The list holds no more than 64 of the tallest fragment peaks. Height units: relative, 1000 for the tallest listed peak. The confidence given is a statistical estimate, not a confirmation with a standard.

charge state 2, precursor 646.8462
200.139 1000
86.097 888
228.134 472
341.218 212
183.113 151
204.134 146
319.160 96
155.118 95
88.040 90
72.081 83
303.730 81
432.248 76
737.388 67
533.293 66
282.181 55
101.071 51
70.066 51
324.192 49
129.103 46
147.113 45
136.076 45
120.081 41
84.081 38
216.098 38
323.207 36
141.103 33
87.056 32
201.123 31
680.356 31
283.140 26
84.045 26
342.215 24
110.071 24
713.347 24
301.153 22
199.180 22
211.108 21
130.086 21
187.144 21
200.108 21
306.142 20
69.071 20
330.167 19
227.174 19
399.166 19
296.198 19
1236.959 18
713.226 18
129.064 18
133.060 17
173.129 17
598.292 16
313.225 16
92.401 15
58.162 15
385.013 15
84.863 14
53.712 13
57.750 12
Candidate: NLLSQGFTLDGK
Assignment confidence: 99%
Modified residues: none
Calculated monoisotopic mass: 1291.6772 Da
Precursor error: +0.5 ppm
Bond coverage: 9 of 11
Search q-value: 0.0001
Source protein: Isoleucine--tRNA ligase (ileS, A0A3F3H804)
Residues: 583-594
Neutral mass: 1291.678 Da
Stretches of unproven order: N1-L2, S4-Q5
What each peak is: immonium Q-NH3 at 84.045 | immonium K-NH3 at 84.081 | immonium L/I at 86.097 | a1 at 87.056 | immonium D at 88.040 | immonium Q at 101.071 | immonium F at 120.081 | y1-H2O at 129.103 | y1-NH3 at 130.086 | y1 at 147.113 | internal-LS-CO at 173.129 | internal-LS-H2O at 183.113 | internal-LL-CO at 199.180 | a2 at 200.139 | internal-LS at 201.123 | y2 at 204.134 | b2-NH3 at 211.108 | internal-SQ at 216.098 | internal-LL at 227.174 | b2 at 228.134 | y3-H2O at 301.153 | internal-GFT at 306.142 | a3 at 313.225 | y3 at 319.160 | b3-H2O at 323.207 | b3-NH3 at 324.192 | internal-TLD at 330.167 | b3 at 341.218 | y4 at 432.248 | y5 at 533.293 | y6 at 680.356 | y7 at 737.388

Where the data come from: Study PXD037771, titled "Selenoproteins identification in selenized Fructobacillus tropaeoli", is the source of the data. The sample was sourced from Fructobacillus tropaeoli. Recorded for this sample: strain: CRL 2034; material: cell-free extract; medium: MRSf; time: 24 h growth; extract: size-exclusion chromatography selenium peak fraction, trypsin digest. Digested with trypsin. Spectra were acquired by HCD fragmentation; the instrument was Q Exactive HF.